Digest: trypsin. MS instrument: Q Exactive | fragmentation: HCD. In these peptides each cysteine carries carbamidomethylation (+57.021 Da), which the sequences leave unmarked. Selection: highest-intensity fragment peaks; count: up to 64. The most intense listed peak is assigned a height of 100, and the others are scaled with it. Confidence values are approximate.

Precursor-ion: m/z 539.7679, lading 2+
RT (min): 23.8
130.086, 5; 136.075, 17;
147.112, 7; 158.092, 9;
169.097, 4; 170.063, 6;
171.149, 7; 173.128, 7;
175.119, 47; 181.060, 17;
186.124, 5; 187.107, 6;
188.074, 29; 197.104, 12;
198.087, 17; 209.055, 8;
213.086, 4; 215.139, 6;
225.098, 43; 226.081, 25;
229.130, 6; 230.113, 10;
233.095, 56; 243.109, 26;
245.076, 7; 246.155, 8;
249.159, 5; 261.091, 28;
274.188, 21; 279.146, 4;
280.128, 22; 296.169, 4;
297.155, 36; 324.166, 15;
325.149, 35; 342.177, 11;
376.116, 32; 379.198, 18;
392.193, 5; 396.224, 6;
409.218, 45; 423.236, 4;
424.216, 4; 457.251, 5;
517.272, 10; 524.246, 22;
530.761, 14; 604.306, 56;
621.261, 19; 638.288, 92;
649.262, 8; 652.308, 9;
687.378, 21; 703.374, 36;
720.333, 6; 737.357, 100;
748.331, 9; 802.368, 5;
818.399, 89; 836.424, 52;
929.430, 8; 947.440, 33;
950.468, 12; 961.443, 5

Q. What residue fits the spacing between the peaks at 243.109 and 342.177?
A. They sit 99.068 apart, and that matches valine (V) (residue mass 99.068).

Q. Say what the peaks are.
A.
175.119	y1
246.155	y2
409.218	y3
524.246	y4
638.288	y5
737.357	y6
836.424	y7
950.468	y8
243.109	b2
342.177	b3
158.092	y1-NH3
229.130	y2-NH3
392.193	y3-NH3
621.261	y5-NH3
720.333	y6-NH3
225.098	b2-H2O
226.081	b2-NH3
324.166	b3-H2O
325.149	b3-NH3
423.236	b4-H2O
424.216	b4-NH3
652.308	b6-H2O
530.761	precursor-H2O++
136.075	imm(Y)

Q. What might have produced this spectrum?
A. QNVVNDYAR, probability 0.99
Probable second peptide in the scan: MEDVSNEVR, charge 2, m/z 539.75; its peaks: b2 261.091, y2 274.188, b3 376.116, y4 517.272, y5 604.306, y6 703.374, y7 818.399, y8 947.440